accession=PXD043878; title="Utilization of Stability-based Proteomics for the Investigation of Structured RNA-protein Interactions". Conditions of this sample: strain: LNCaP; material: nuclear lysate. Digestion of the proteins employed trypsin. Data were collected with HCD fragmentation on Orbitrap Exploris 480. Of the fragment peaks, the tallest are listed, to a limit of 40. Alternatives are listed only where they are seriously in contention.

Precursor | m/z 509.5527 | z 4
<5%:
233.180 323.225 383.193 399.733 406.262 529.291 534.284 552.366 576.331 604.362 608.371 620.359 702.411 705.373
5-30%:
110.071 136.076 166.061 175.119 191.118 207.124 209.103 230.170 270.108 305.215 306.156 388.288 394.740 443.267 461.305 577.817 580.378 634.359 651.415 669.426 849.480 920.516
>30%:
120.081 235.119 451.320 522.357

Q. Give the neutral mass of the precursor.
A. 2034.182 Da, from (m/z − 1.00728) × 4.

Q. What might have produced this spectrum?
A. PHAFK[+304.2071]PGDLVFAK[+304.2071], probability 99%

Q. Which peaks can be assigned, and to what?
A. {"immonium H": 110.071, "immonium F": 120.081, "a(2)": 207.124, "int HA": 209.103, "b(2)": 235.119, "int PGD": 270.108, "tag ion": 305.215, "b(3)": 306.156, "int PGDL": 383.193, "b(5)^2": 443.267, "y(1)": 451.320, "y(2)": 522.357, "b(8)^2": 577.817, "int FK[+304.2071]": 580.378, "b(9)^2": 634.359, "y(3)-H2O": 651.415, "y(3)": 669.426, "int K[+304.2071]PGD": 702.411}

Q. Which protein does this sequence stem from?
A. Hepatoma-derived growth factor-related protein 2 (HDGFL2, Q7Z4V5), residues 2 to 14.

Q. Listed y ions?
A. y1, y2 and y3.

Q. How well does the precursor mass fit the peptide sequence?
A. Theoretical m/z 509.5551; mass error -4.6 ppm.